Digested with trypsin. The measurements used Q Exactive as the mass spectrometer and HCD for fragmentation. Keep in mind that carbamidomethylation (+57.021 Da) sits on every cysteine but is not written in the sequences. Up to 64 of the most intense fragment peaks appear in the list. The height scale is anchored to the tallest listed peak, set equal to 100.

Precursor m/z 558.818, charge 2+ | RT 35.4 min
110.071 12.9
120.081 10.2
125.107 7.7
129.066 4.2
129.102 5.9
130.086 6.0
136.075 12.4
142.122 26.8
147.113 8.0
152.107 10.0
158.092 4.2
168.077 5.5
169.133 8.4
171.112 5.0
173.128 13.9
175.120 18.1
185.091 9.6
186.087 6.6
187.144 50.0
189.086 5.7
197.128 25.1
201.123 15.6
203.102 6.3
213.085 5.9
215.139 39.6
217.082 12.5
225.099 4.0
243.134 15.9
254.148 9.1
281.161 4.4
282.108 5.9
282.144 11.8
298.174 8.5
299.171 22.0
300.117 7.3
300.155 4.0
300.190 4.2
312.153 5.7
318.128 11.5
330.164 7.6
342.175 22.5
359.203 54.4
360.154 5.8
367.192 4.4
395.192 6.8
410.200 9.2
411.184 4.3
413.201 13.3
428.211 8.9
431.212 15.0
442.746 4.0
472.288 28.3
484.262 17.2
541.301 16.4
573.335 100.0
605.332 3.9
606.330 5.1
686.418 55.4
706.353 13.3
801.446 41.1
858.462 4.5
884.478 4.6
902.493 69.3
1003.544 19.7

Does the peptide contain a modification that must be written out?
None.

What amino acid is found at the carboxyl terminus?
Arginine, i.e. R.

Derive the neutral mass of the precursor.
Neutral mass = 2 × (m/z − 1.00728) = 1115.621 Da.

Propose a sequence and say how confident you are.
LTTDITLPSR
P(correct): 0.99
Lower-ranked matches: nothing close

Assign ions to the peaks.
  158.092 y1-NH3
  175.120 y1
  185.091 internal PS
  187.144 a2
  189.086 internal TD-CO
  197.128 b2-H2O
  203.102 internal TT
  215.139 b2
  217.082 internal TD
  298.174 b3-H2O
  300.117 internal TTD-H2O
  312.153 internal TDI-H2O
  318.128 internal TTD
  330.164 internal TDI
  342.175 y3-NH3
  359.203 y3
  413.201 b4-H2O
  431.212 b4
  442.746 y8-H2O++
  472.288 y4
  573.335 y5
  686.418 y6
  801.446 y7
  884.478 y8-H2O
  902.493 y8
  1003.544 y9